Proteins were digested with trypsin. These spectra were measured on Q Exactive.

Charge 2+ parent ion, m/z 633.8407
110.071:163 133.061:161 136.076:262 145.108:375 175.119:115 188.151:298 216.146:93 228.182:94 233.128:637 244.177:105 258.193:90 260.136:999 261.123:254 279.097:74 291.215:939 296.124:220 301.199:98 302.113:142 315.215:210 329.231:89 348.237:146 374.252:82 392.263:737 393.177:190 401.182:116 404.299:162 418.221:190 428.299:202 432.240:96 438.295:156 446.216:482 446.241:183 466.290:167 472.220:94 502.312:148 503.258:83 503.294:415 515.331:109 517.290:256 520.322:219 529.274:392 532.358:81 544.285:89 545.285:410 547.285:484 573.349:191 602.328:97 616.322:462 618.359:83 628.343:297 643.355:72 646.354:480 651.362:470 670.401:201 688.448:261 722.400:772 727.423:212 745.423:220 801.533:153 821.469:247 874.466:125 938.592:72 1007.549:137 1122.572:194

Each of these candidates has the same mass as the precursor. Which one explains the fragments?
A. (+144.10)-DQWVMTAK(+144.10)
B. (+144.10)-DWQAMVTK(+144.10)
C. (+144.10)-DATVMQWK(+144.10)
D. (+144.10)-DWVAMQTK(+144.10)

(D)

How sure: very high, 99%
Marked peaks: 291.215 y1 +K(+144.10), 392.263 y2 +T, 520.322 y3 +Q, 651.362 y4 +M, 722.400 y5 +A, 821.469 y6 +V, 1007.549 y7 +W, 260.136 b1 +(+144.10)-D, 446.216 b2 +W, 545.285 b3 +V, 616.322 b4 +A, 374.252 y2-H2O, 502.312 y3-H2O, 503.294 y3-NH3, 418.221 a2, 517.290 a3, 145.108 whole tag